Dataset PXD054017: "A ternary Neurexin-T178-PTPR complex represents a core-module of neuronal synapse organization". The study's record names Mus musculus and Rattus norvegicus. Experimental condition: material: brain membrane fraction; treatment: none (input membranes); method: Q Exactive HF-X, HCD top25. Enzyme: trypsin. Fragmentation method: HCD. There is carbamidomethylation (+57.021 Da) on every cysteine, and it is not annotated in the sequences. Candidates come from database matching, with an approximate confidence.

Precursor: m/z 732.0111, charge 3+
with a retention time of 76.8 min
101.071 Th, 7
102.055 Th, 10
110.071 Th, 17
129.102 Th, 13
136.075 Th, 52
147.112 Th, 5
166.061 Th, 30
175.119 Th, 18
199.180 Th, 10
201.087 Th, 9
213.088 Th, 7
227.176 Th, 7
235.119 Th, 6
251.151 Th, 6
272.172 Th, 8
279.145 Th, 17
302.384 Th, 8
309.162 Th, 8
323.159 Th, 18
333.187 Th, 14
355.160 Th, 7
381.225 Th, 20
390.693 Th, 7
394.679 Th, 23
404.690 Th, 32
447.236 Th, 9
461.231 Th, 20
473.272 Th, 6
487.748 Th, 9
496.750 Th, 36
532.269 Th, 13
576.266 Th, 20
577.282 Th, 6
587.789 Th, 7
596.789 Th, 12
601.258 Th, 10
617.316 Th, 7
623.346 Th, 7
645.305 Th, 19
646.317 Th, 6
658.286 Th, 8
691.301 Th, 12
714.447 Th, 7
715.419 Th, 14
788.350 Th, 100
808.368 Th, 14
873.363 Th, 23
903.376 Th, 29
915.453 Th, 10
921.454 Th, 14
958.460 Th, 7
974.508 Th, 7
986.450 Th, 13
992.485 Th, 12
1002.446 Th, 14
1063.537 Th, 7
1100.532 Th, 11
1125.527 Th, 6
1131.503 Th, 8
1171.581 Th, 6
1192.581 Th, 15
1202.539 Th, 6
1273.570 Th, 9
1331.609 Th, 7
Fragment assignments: [(175.119, "y1 +R"), (333.187, "y3 +AS"), (576.266, "y5 +QD"), (691.301, "y6 +D"), (788.350, "y7 +P"), (394.679, "y7++"), (903.376, "y8 +D"), (1002.446, "y9 +V"), (1131.503, "y10 +E"), (1202.539, "y11 +A"), (1273.570, "y12 +A"), (166.061, "b1 +[Formyl]-H"), (279.145, "b2 +L"), (645.305, "b6"), (323.159, "b6++"), (808.368, "b7 +Y"), (404.690, "b7++"), (921.454, "b8 +L"), (461.231, "b8++"), (992.485, "b9 +A"), (496.750, "b9++"), (1063.537, "b10 +A"), (532.269, "b10++"), (1192.581, "b11 +E"), (596.789, "b11++"), (646.317, "b12++ +V"), (487.748, "b9-H2O++"), (587.789, "b11-H2O++"), (251.151, "a2"), (617.316, "a6"), (201.087, "internal AE"), (213.088, "internal DP"), (101.071, "imm. Q"), (102.055, "imm. E"), (110.071, "imm. H"), (136.075, "imm. Y")]
Candidate: [Formyl]-HLATGHYLAAEVDPDQDASR
Certainty: 80%